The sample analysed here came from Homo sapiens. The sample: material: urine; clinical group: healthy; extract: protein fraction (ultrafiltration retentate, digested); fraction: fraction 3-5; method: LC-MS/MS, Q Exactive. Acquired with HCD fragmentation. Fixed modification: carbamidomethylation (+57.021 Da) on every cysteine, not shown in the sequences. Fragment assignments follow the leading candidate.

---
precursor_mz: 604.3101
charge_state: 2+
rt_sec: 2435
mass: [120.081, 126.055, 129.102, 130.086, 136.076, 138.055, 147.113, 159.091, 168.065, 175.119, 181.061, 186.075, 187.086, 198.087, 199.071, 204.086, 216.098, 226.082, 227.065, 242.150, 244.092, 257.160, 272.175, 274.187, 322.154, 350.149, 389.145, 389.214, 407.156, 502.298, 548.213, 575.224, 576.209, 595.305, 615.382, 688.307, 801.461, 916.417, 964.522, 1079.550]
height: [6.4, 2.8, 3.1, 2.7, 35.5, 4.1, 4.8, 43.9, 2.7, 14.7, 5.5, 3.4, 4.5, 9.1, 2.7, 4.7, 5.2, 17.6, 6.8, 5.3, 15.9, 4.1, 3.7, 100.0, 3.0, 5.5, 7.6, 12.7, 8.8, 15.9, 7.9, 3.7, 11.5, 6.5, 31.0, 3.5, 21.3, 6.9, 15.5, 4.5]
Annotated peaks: 175.119 is y1 +R | 274.187 is y2 +V | 389.214 is y3 +D | 502.298 is y4 +I | 615.382 is y5 +L | 801.461 is y6 +W | 964.522 is y7 +Y | 1079.550 is y8 +D | 244.092 is b2 +QD | 407.156 is b3 +Y | 257.160 is y2-NH3 | 226.082 is b2-H2O | 227.065 is b2-NH3 | 389.145 is b3-H2O | 575.224 is b4-H2O | 576.209 is b4-NH3 | 688.307 is b5-H2O | 916.417 is b7-H2O | 216.098 is a2 | 595.305 is precursor-H2O²⁺ | 322.154 is int(YW-CO) | 350.149 is int(YW) | 136.076 is imm(Y) | 159.091 is imm(W)
First choice: QDYWLIDVR (99%)
Modified residues: none; Elemental formula: C56H82N14O16; Monoisotopic mass: 1206.6033 Da; Mass error: +1.9 ppm; Bond coverage: 8 of 8; Source protein: Aminopeptidase N (ANPEP, P15144); Measured neutral mass: 1206.606 Da; Order not shown by the fragments: none